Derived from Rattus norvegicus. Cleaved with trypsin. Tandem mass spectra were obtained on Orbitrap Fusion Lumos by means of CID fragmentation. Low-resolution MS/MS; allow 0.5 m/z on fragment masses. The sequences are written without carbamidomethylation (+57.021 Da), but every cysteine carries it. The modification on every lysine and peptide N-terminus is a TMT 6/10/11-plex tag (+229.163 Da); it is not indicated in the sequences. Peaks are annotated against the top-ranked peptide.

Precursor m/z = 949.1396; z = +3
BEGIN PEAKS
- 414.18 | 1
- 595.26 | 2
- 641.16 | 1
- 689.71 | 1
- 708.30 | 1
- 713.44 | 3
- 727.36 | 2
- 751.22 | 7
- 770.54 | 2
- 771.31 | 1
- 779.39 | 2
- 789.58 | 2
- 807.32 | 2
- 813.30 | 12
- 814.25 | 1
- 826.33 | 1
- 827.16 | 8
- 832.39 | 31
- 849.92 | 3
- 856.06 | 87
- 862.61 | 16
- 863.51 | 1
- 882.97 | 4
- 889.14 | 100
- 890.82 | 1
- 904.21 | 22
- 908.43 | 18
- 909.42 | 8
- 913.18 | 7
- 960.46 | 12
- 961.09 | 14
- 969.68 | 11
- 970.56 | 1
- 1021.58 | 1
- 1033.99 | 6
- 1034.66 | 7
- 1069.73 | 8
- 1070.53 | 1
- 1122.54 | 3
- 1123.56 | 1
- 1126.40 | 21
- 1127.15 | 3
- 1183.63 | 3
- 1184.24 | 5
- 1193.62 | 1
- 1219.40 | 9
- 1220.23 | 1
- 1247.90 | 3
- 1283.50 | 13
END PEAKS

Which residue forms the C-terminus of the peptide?
The residue is tyrosine (Y).

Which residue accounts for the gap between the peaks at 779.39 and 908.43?
The peaks are 129.04 apart, matching glutamate (E) with residue mass 129.04.

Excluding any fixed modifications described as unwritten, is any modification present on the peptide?
No reportable modification.

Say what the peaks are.
ion	m/z
y6+	595.26
b11++	770.54
y8+	779.39
b12++	827.16
b13++	862.61
b14-H2O++	904.21
y9+	908.43
y9+ M+1	909.42
b14++	913.18
b15-H2O++	960.46
b15++	969.68
b16++	1033.99
b17++	1069.73
y11+	1122.54
y11+ M+1	1123.56
b18++	1126.40
b19++	1183.63
y12+	1193.62
b20++	1219.40
b21++	1247.90
b22++	1283.50

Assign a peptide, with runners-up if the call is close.
LADVMEQHQEELATIEALDAGAVY [0.99]

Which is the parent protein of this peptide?
Cytosolic 10-formyltetrahydrofolate dehydrogenase (Aldh1l1, P28037), residues 492 to 515; it is shared, with other genes numbering 1.